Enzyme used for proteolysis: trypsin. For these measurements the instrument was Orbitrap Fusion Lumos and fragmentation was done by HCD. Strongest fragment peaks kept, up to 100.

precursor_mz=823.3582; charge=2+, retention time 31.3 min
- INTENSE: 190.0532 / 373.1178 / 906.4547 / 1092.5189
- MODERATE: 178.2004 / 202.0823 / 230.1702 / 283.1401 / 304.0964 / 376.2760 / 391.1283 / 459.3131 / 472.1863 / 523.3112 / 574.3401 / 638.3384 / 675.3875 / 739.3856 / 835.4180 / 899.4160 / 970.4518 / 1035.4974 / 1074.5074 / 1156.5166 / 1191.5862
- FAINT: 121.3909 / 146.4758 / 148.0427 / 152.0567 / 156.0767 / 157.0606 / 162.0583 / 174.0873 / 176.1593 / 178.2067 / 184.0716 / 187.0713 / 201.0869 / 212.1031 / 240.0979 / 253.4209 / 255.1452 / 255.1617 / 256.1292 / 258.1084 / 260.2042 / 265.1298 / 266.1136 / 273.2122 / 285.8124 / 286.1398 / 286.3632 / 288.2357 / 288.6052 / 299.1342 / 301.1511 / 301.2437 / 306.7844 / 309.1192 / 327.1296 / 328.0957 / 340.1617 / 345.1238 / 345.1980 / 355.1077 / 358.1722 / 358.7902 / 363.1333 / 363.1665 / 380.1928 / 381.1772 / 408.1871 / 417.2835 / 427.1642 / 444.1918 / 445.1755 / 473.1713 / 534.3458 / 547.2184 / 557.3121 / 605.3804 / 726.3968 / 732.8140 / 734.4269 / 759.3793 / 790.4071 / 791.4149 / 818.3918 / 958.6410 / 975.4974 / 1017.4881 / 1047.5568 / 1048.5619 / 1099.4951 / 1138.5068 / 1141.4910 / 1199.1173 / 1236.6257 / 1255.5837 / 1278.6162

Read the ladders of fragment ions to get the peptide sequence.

The precursor ion (m/z 823.3582, charge 2+) has a neutral mass of 1644.702 Da.

With water plus a proton (19.018) as the starting point, the y ladder from the C-terminus reads:
y1 376.2760: +357.2582 = K(+229.16)
y2 523.3112: +147.0352 = M(+15.99)
y3 638.3384: +115.0272 = D
y4 739.3856: +101.0472 = T
y5 899.4160: +160.0304 = C(+57.02)
y6 970.4518: +71.0358 = A
y7 1099.4951: +129.0433 = E
y8 1156.5166: +57.0215 = G
y9 1255.5837: +99.0671 = V
Last y -> MH+ (whole peptide): 390.13 = an open gap

From the N-terminus, the b series, with one proton (1.007) as its origin:
b1 190.0532: +189.0459 = M(+15.99) with the terminal +42.01
b2 304.0964: +114.0432 = N
b3 391.1283: +87.0319 = S
b ion 547.2184: +156.0901 = possibly R, or G + V

It matches (ac)-M(ox)NSVGEAC(cam)TDM(ox)K(tmt), which is 1644.700 Da by calculation.

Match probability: 0.99
Marked peaks: a1 = 162.0583; b1 = 190.0532; cleaved tag = 230.1702; b2-CH4SO = 240.0979; int. GEA = 258.1084; int. NSV-H2O = 283.1401; int. VGE = 286.1398; int. NSV = 301.1511; b2 = 304.0964; b3-CH4SO = 327.1296; int. NSVG = 358.1722; a3 = 363.1333; b3-H2O = 373.1178; y1 = 376.2760; b3 = 391.1283; y2-CH4SO = 459.3131; b4-H2O = 472.1863; b4-NH3 = 473.1713; y2 = 523.3112; b5 = 547.2184; y3-CH4SO = 574.3401; y3 = 638.3384; y4-CH4SO = 675.3875; y4 = 739.3856; y5-CH4SO = 835.4180; y5 = 899.4160; y6-CH4SO = 906.4547; y6 = 970.4518; y7-CH4SO = 1035.4974; y8-CH4SO = 1092.5189; y7 = 1099.4951; y8-H2O = 1138.5068; y8 = 1156.5166; y9-CH4SO = 1191.5862; y9 = 1255.5837; y10-CH4SO = 1278.6162